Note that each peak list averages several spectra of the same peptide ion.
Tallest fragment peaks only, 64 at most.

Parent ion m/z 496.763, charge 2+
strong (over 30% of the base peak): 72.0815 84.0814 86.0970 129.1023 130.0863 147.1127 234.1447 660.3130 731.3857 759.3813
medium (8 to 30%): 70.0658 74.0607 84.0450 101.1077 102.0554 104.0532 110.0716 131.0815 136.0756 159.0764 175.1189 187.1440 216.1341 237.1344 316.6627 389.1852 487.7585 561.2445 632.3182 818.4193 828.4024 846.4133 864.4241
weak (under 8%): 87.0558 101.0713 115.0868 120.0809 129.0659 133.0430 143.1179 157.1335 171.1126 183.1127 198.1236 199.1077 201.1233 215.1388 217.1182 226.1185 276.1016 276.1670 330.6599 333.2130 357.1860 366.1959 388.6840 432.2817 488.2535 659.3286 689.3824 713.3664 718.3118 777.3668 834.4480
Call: SAMRDVVSK
Confidence: very high, 99%
Competing matches: none
Theoretical neutral mass: 991.5121 Da; Bond coverage: 5 of 8; From protein: D-tagatose-1,6-bisphosphate aldolase subunit GatY (gatY, P0C8J6); Position in protein: 265-273; Taxon: Escherichia coli; Residues the ladder does not order: S1-A2, M3-D5
Interpreted peaks: 72.0815 V immonium | 84.0814 K-NH3 immonium | 101.1077 K immonium | 104.0532 M immonium | 129.1023 y_1-H2O | 130.0863 y_1-NH3 | 131.0815 a_2 | 147.1127 y_1 | 159.0764 b_2 | 216.1341 y_2-H2O | 217.1182 y_2-NH3 | 234.1447 y_2 | 330.6599 b_6²⁺ | 333.2130 y_3 | 432.2817 y_4 | 487.7585 p-H2O²⁺ | 488.2535 p-NH3²⁺ | 561.2445 b_5 | 632.3182 a_6 | 660.3130 b_6 | 731.3857 a_7 | 759.3813 b_7 | 818.4193 a_8 | 828.4024 b_8-H2O | 834.4480 y_7 | 846.4133 b_8

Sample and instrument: The sample comes from Escherichia coli. The peptide ions were fragmented by HCD.